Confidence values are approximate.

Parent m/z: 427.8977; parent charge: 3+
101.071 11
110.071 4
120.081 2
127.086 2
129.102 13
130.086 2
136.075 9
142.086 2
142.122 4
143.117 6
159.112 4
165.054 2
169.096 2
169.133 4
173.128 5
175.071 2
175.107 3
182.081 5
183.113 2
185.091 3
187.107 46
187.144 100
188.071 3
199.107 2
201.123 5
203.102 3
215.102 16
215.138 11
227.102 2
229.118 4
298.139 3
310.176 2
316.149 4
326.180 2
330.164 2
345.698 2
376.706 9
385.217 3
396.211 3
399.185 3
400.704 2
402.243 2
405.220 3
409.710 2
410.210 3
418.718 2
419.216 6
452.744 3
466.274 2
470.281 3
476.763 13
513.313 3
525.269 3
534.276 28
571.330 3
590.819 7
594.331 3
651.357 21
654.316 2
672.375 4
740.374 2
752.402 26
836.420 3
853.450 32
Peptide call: TLDVTTGQRKY - very high, 99%
Chemical formula: C55H92N16O19
Calculated monoisotopic mass: 1280.6725 Da
Precursor error: -0.9 ppm
Backbone bonds with an ion: 10 of 10
Order not fixed by the main ion series: none
Fragment matches: 101.071 [imm Q], 136.075 [imm Y], 173.128 [internal VT-CO], 175.107 [internal TT-CO], 182.081 [y1+], 183.113 [internal VT-H2O], 185.091 [internal TT-H2O], 187.107 [internal DV-CO], 187.144 [a2+], 201.123 [internal VT], 203.102 [internal TT], 215.102 [internal DV], 215.138 [b2+], 229.118 [internal LD], 298.139 [internal DVT-H2O], 310.176 [y2+], 316.149 [internal DVT], 326.180 [y5++], 330.164 [b3+], 376.706 [y6++], 418.718 [y7-NH3++], 466.274 [y3+], 470.281 [internal GQRK], 476.763 [y8++], 525.269 [y9-H2O++], 534.276 [y9++], 590.819 [y10++], 594.331 [y4+], 651.357 [y5+], 752.402 [y6+], 836.420 [y7-NH3+], 853.450 [y7+]

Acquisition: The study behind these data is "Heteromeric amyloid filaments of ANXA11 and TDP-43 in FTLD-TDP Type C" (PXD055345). The sample comes from Homo sapiens. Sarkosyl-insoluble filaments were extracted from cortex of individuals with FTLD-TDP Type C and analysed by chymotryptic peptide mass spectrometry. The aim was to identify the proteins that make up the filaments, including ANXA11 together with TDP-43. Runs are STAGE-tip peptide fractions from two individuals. Sample details: material: prefrontal cortex, sarkosyl-insoluble filament extract; clinical group: FTLD-TDP type C; extract: sarkosyl-insoluble, chymotrypsin digest; fraction: 1. Cleaved with chymotrypsin. The instrument was Q Exactive Plus, and the fragmentation method was HCD.